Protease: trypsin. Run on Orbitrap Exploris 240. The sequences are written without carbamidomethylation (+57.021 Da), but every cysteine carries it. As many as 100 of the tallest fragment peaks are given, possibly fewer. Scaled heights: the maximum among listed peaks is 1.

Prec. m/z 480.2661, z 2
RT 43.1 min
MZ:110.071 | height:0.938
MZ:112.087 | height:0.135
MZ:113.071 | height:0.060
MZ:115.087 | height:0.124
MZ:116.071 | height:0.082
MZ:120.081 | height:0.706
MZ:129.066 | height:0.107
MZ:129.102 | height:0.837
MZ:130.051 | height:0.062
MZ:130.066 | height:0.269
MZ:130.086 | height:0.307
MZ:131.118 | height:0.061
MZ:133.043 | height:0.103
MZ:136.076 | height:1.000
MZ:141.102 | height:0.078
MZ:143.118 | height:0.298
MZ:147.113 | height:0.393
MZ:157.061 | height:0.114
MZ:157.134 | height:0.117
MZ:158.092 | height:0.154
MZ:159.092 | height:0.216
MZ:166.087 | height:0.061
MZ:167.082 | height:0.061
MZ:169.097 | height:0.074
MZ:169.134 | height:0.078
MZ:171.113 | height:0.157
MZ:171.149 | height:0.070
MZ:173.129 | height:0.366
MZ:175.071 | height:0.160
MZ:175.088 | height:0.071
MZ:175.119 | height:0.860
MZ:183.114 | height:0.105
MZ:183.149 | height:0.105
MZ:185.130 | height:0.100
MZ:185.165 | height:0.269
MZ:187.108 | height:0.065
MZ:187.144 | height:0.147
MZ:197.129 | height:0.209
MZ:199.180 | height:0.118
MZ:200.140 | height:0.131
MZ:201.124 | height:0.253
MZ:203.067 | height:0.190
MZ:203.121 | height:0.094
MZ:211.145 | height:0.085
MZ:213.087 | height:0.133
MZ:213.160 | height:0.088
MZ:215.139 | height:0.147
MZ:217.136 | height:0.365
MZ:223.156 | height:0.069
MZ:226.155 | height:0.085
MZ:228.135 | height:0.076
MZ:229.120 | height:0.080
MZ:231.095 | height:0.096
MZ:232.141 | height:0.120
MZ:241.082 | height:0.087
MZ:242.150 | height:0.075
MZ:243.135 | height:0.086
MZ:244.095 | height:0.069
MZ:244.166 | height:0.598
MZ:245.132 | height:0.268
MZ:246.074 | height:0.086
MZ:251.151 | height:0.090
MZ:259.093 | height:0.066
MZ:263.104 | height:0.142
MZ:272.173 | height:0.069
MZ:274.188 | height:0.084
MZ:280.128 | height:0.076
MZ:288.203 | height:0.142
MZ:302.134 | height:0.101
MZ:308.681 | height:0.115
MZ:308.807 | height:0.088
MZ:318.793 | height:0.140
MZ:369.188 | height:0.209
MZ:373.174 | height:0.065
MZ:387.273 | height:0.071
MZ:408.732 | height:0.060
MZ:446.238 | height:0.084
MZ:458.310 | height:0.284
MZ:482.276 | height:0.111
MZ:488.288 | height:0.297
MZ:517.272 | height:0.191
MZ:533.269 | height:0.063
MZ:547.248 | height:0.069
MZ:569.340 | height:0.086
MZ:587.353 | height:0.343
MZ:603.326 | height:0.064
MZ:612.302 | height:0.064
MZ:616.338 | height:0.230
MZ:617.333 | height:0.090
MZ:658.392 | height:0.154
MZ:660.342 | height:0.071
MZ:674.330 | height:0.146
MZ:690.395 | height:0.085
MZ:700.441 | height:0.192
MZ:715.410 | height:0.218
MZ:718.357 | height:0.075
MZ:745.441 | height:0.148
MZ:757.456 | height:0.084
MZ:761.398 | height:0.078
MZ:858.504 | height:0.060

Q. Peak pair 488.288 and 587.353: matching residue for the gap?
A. Subtraction gives 99.065, which matches the residue mass of valine (V) (99.068).

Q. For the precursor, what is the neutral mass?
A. In daltons, 958.518, from (m/z − 1.00728) × 2.

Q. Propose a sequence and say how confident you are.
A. SDVAVPFPK, near certain, 99%

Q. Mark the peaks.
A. 120.081 [imm(F)], 129.102 [y1-H2O], 130.086 [y1-NH3], 147.113 [y1], 175.071 [a2], 203.067 [b2], 226.155 [y2-H2O], 244.166 [y2], 302.134 [b3], 373.174 [b4], 488.288 [y4], 587.353 [y5], 658.392 [y6], 757.456 [y7]